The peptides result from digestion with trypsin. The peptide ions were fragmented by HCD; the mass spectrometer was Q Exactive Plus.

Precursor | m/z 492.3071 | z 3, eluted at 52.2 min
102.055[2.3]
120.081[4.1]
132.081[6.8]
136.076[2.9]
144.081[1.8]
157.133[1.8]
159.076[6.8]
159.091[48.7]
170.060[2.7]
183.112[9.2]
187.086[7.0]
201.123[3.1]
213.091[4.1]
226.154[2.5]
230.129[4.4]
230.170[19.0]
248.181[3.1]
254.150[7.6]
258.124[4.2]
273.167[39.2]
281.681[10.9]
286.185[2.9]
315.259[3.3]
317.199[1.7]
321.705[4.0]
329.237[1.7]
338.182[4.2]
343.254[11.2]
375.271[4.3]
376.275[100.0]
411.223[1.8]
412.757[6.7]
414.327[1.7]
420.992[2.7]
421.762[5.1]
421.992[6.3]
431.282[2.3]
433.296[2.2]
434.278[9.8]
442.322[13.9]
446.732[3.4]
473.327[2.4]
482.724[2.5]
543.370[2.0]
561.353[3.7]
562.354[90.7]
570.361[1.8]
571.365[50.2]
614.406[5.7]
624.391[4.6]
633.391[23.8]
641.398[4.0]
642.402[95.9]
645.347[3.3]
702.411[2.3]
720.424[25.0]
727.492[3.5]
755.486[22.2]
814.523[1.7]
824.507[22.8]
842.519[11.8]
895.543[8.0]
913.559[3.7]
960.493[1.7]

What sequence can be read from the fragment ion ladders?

In neutral form, the 3+ precursor at m/z 492.3071 has a mass of 1473.899 Da.

From a start of water plus a proton (19.018), the y ions read from the C-terminal end:
y1 376.275: +357.257 = K(+229.16)
y2 562.354: +186.079 = W
y3 633.391: +71.037 = A
y4 720.424: +87.033 = S
Remaining mass between the last y ion and MH+: 754.48 = a stretch of undetermined residues

b series (read from the N-terminus; start 1.007, a proton):
b1 343.254: +342.247 = L/I with the terminal +229.16
b2 442.322: +99.068 = V
b3 571.365: +129.043 = E
b4 642.402: +71.037 = A
b5 755.486: +113.084 = L/I
b6 842.519: +87.033 = S
b7 913.559: +71.040 = A
MH+ minus water minus the last b ion: 543.34 = a gap consistent with K(+229.16) + W

(+229.16)-LVEALSAWK(+229.16), calculated mass 1473.896 Da, is the peptide that was matched. The steps do not tell L from I, so the letters chosen there are not shown by the ladders.

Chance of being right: 99%
Assigned peaks: 102.055: imm. E, 159.076: internal SA, 159.091: imm. W, 183.112: internal LS-H2O, 201.123: internal LS, 230.129: internal AW-CO, 230.170: whole tag, 258.124: internal AW, 273.167: y2-NH3++, 281.681: y2++, 315.259: a1, 317.199: y3++, 343.254: b1, 376.275: y1, 414.327: a2, 442.322: b2, 543.370: a3, 562.354: y2, 571.365: b3, 614.406: a4, 624.391: b4-H2O, 633.391: y3, 642.402: b4, 702.411: y4-H2O, 720.424: y4, 727.492: a5, 755.486: b5, 814.523: a6, 824.507: b6-H2O, 842.519: b6, 895.543: b7-H2O, 913.559: b7